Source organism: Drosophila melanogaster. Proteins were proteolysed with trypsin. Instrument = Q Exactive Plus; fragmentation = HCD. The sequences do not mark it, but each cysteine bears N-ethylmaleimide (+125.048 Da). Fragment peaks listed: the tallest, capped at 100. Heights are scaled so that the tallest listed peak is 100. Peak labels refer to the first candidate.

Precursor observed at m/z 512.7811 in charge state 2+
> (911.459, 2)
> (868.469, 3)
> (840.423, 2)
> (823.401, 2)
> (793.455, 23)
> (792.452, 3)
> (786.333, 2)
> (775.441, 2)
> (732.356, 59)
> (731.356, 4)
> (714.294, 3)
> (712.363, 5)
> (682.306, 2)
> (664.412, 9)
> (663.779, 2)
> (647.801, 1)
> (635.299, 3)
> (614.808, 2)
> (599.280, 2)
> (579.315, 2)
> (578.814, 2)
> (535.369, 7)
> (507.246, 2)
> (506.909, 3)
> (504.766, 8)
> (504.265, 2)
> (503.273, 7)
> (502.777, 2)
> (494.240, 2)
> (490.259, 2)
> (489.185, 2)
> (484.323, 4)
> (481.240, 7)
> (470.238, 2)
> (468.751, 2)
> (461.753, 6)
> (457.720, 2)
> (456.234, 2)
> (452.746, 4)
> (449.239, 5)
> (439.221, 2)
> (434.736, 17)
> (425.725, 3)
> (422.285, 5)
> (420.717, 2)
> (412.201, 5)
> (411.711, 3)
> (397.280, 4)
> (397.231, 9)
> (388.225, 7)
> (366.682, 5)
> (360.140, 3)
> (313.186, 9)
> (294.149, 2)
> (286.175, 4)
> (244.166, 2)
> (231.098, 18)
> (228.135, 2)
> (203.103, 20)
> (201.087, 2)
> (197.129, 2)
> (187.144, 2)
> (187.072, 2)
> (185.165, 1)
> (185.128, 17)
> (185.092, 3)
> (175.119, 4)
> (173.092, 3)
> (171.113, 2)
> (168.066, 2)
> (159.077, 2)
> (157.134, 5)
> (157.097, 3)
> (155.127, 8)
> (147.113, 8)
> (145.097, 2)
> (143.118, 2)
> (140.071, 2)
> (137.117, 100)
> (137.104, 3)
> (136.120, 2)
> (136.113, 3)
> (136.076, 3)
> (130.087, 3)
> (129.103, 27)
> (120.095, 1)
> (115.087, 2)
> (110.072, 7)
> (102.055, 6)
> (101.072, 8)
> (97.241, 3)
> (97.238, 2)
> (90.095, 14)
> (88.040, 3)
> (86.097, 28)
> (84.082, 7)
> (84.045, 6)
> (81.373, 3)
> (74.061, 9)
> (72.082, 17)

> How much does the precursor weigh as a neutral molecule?
The neutral mass is 1023.548 Da, from (m/z − 1.00728) × 2.

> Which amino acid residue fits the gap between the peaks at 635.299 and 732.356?
Between the peaks lies a gap of 97.057, matching proline (P), for which the residue mass is 97.053.

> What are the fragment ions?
[(185.13, "y1"), (286.18, "y2"), (449.24, "y3"), (635.30, "y5"), (732.36, "y6"), (366.68, "y6 2+"), (868.47, "y7"), (434.74, "y7 2+"), (157.10, "b2"), (420.72, "b8 2+"), (823.40, "b8-NH3"), (129.10, "a2"), (504.27, "precursor-NH3 2+"), (72.08, "immonium V"), (74.06, "immonium T"), (88.04, "immonium D"), (136.08, "immonium Y")]

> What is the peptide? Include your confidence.
- GVK[+8.0142]PADYTR[+10.0083], probability 0.98

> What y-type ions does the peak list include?
y1, y2, y3, y5, y6 and y7.

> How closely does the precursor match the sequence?
Compared with the calculated m/z (512.7807), the error amounts to +0.8 ppm.